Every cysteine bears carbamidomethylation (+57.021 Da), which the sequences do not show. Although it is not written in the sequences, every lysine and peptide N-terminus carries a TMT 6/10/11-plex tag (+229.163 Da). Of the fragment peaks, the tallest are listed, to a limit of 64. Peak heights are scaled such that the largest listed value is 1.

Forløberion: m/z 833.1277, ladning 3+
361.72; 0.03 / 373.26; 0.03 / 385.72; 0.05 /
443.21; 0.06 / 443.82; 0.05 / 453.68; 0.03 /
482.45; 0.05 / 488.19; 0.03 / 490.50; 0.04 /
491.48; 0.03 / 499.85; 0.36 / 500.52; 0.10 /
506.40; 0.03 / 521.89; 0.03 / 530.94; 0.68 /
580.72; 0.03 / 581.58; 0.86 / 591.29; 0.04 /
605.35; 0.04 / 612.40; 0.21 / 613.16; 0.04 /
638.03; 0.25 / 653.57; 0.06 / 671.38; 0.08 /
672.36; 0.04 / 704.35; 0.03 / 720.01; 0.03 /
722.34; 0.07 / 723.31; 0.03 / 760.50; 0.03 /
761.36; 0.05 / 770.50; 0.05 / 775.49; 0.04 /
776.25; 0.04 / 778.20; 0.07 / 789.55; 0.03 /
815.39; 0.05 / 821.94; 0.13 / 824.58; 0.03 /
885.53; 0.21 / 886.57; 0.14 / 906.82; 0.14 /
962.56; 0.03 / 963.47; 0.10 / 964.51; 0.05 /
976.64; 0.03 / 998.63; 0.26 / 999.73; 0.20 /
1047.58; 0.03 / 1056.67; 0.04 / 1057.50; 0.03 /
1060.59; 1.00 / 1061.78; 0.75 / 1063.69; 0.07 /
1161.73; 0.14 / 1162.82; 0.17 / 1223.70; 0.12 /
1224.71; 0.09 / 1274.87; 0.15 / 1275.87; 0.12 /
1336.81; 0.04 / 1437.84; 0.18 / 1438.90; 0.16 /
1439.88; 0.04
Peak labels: [(373.26, "y3+ +VVR"), (488.19, "y4+ +D"), (722.34, "y6+ +PH"), (361.72, "y6++"), (963.47, "y9+ +GPS"), (482.45, "y9++"), (1060.59, "y10+ +P"), (530.94, "y10++"), (1223.70, "y11+ +Y"), (612.40, "y11++"), (1336.81, "y12+ +L"), (671.38, "b5+"), (770.50, "b6+ +V"), (885.53, "b7+ +D"), (998.63, "b8+ +L"), (499.85, "b8++"), (1161.73, "b9+ +Y"), (581.58, "b9++"), (1274.87, "b10+ +L"), (638.03, "b10++"), (1437.84, "b11+ +Y"), (704.35, "y6-H2O+"), (672.36, "b5+ iso1"), (723.31, "y6+ iso1"), (886.57, "b7+ iso1"), (964.51, "y9+ iso1"), (999.73, "b8+ iso1"), (1061.78, "y10+ iso1"), (1224.71, "y11+ iso1"), (1275.87, "b10+ iso1"), (1438.90, "b11+ iso1")]
Peptide candidates:
* LTGGIVDLYLYPGPSPHDVVR (firm)
Modifications: only the fixed ones
Theoretical neutral mass: 2496.3579 Da
Error: +1.3 ppm
Explained intensity: 79%
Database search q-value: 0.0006
Neutral mass: 2496.361 Da
Residues the ladder does not order: L1-I5, G13-S15, P16-H17, V19-R21

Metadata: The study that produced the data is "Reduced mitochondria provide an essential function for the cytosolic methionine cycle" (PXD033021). The biological source of the sample is Paratrimastix pyriformis. The sample: material: cells; tmt channels: differential centrifugation subcellular fractions (LOPIT). The proteins were cleaved with trypsin. Instrument = Orbitrap Fusion; fragmentation = CID. Low-resolution MS/MS; allow 0.5 m/z on fragment masses.